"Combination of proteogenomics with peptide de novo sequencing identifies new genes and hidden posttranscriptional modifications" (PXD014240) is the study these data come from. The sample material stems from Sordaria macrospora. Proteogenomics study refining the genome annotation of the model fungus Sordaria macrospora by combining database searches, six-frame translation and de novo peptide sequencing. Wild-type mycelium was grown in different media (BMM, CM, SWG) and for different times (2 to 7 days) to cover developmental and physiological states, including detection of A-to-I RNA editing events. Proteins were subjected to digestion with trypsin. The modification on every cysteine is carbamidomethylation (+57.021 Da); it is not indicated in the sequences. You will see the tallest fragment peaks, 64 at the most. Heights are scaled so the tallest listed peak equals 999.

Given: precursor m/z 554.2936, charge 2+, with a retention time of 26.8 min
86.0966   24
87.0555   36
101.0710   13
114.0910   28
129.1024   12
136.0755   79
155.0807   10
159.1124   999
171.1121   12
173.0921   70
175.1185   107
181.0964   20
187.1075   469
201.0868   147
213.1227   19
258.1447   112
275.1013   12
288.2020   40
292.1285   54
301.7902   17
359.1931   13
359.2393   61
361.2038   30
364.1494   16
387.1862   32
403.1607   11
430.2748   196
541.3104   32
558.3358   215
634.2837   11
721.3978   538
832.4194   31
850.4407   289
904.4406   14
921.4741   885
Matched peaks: immonium L/I at 86.0966 | immonium Q at 101.0710 | immonium Y at 136.0755 | a(2) at 159.1124 | internal-VA at 171.1121 | internal-AE-CO at 173.0921 | y(1) at 175.1185 | b(2) at 187.1075 | internal-AE at 201.0868 | b(3) at 258.1447 | y(2) at 288.2020 | internal-YQ at 292.1285 | a(4) at 359.1931 | y(3) at 359.2393 | y(6) 2+ at 361.2038 | internal-AEY at 364.1494 | b(4) at 387.1862 | y(4) at 430.2748 | y(5)-NH3 at 541.3104 | y(5) at 558.3358 | y(6) at 721.3978 | y(7) at 850.4407 | y(8) at 921.4741
Likeliest peptide: SVAEYQAAIR (secure)
PTMs: none
Mass error: +0.6 ppm
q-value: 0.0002
Protein match: tyrosinase (SMACR_01459, A0A8S8ZTB1)
Protein positions: 460-469
Taxon: Sordaria macrospora